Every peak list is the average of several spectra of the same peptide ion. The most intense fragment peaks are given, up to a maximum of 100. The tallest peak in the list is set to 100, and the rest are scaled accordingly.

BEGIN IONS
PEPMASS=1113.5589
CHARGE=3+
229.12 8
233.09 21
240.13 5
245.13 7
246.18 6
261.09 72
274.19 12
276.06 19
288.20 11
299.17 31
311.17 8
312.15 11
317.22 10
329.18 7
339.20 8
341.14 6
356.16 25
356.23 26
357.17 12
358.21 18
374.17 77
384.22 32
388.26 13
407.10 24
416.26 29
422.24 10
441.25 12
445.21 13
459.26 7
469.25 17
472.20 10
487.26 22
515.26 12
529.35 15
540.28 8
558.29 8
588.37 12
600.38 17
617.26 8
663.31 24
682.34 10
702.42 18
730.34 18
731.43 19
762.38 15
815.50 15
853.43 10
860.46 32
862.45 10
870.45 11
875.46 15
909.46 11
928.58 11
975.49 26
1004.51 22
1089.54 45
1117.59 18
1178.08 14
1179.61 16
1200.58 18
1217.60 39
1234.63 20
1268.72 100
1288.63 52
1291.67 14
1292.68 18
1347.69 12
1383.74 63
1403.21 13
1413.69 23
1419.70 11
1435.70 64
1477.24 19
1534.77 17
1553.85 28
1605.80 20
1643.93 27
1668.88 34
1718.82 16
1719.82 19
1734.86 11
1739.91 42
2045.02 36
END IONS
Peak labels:
* 1435.70 = y13
* 1288.63 = y12
* 1089.54 = y10
* 1217.60 = y11
* 2045.02 = y19
* 860.46 = y8
* 299.17 = internal-VQA
* 416.26 = y4
* 975.49 = y9
* 1605.80 = b14
* 731.43 = y7
* 1200.58 = y11-NH3
* 1534.77 = y14
* 600.38 = y6
* 529.35 = y5
* 445.21 = internal-EMAL
* 1403.21 = y26-NH3^2
* 1347.69 = y25^2
* 288.20 = y2
* 312.15 = internal-PDV
Interpretation: (carb)-LNVM(ox)QNLLTAHPDVQAVFAQNDEMALGALR
P(correct): 0.98
Mods: carbamylation on the N-terminus and oxidation on M4
Molecular formula: C143H232N42O46S2
Share of listed intensity explained: 30%
Bond coverage: 15 of 29
From protein: Ribose import binding protein RbsB (rbsB, P02925)
Location: 195-224
Organism: Escherichia coli
Stretches of unproven order: L1-Q5, N6-H11, P12-V14, Q15-A16, G27-A28, L29-R30

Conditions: Sample species: Escherichia coli. The technique used to fragment the peptides was HCD.